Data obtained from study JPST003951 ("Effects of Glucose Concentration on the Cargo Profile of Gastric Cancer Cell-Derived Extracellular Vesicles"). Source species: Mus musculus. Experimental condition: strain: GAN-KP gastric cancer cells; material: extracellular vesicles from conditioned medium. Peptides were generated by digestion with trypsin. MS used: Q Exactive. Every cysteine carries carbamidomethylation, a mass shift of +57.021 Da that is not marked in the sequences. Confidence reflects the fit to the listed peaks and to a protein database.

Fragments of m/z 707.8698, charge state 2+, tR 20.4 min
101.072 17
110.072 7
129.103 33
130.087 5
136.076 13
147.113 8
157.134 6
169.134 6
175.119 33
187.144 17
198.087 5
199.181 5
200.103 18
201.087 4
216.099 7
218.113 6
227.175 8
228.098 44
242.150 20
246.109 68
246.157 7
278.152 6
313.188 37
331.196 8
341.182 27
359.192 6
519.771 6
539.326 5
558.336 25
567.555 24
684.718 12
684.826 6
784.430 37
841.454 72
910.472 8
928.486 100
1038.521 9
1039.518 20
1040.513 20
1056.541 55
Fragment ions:
101.072 → imm Q
175.119 → y1
198.087 → QS-H2O internal
216.099 → QS internal
218.113 → a3
228.098 → b3-H2O
242.150 → IQ internal
246.109 → b3
331.196 → a4
341.182 → b4-H2O
359.192 → b4
519.771 → y10-H2O++
558.336 → y5
784.430 → y7
841.454 → y8
910.472 → y9-H2O
928.486 → y9
1039.518 → y10-NH3
1040.513 → y10-NH3 M+1
1056.541 → y10
Interpretation: SGTIQSGPEGNLVR [99%]
Modifications: none
Chemical formula: C58H99N19O22
Monoisotopic mass: 1413.7212 Da
Bond coverage: 7 of 13
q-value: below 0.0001
Residues the ladder does not order: S1-T3, P8-E9, G10-V13